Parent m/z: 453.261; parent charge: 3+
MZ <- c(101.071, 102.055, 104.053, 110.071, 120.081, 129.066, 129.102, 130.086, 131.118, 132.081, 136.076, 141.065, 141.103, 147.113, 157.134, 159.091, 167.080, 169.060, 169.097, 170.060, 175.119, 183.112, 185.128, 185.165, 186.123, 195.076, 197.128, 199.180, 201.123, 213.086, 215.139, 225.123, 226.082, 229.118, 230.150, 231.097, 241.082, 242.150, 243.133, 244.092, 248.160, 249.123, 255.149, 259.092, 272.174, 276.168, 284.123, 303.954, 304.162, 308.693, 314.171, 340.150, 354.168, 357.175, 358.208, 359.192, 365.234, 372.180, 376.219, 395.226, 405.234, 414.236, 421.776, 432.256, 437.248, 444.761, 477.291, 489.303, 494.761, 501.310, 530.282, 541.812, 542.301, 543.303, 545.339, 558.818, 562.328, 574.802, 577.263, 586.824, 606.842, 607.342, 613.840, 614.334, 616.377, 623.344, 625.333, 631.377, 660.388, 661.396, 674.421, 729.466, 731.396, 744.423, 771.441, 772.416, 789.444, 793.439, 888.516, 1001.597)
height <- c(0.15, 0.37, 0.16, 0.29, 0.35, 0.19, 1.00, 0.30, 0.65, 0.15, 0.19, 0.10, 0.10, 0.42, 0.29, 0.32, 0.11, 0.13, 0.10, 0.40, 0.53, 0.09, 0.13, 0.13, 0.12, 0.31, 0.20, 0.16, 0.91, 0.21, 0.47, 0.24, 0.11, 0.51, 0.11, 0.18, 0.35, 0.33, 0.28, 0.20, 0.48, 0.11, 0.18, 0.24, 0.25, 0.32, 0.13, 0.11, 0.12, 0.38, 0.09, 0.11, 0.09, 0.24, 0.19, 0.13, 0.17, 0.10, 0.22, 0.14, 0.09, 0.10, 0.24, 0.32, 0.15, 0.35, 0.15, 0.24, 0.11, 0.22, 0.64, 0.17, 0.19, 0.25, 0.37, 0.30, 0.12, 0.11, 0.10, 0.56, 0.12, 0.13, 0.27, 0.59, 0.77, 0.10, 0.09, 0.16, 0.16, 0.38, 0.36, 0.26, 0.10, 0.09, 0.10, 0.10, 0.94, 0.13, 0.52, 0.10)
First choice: LQDLVDK[Carbamidomethyl]LQTK
Chance of being right: 0.90
Modifications: carbamidomethylation on K7; Theoretical neutral mass: 1356.7613 Da; Bond coverage: 9 of 10; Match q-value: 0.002; Protein: Myosin-4 (Myh4, Q5SX39); Measured neutral mass: 1356.761 Da
Interpreted peaks: {"101.071": "imm. Q", "129.102": "y1-H2O", "130.086": "y1-NH3", "147.113": "y1", "225.123": "b2-NH3", "230.150": "y2-H2O", "242.150": "b2", "248.160": "y2", "340.150": "b3-NH3", "357.175": "b3", "358.208": "y3-H2O", "359.192": "y3-NH3", "376.219": "y3", "395.226": "y6++", "414.236": "internal DK[Carbamidomethyl]L", "444.761": "y7++", "489.303": "y4", "501.310": "y8++", "558.818": "y9++", "613.840": "y10-H2O++", "614.334": "y10-NH3++", "674.421": "y5", "771.441": "y6-H2O", "772.416": "y6-NH3", "789.444": "y6", "888.516": "y7", "1001.597": "y8"}

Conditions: Sample species: Mus musculus. Digest: trypsin. Setup: Q Exactive HF, HCD.